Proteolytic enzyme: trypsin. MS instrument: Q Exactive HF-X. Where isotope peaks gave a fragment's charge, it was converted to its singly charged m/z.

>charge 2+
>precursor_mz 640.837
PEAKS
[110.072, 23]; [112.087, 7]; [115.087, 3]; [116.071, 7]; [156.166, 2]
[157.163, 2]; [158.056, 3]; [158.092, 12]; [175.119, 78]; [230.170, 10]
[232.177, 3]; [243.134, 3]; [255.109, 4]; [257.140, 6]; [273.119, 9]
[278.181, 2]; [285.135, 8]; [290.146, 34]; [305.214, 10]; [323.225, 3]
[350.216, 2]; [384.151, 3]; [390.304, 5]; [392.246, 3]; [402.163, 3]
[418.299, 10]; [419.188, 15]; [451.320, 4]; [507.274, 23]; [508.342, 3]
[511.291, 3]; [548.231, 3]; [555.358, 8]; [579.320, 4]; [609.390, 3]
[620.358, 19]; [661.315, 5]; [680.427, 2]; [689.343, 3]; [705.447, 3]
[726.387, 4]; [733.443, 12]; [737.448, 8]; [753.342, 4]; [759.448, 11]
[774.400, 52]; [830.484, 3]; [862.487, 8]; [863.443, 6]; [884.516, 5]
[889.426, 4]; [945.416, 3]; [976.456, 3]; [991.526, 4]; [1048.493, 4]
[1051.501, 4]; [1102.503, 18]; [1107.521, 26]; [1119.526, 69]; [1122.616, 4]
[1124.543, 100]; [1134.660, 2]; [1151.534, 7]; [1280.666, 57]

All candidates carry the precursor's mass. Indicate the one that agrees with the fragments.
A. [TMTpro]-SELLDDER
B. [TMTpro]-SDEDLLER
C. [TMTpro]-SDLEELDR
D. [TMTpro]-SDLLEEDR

D, [TMTpro]-SDLLEEDR.

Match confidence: 99%
Ions assigned: 112.087 is immonium R-17, 158.092 is y1-17, 175.119 is y1, 273.119 is y2-17, 290.146 is y2, 305.214 is whole tag, 392.246 is b1, 402.163 is y3-17, 419.188 is y3, 507.274 is b2, 548.231 is y4, 620.358 is b3, 661.315 is y5, 705.447 is a4, 733.443 is b4, 774.400 is y6, 862.487 is b5, 889.426 is y7, 991.526 is b6, 1280.666 is parent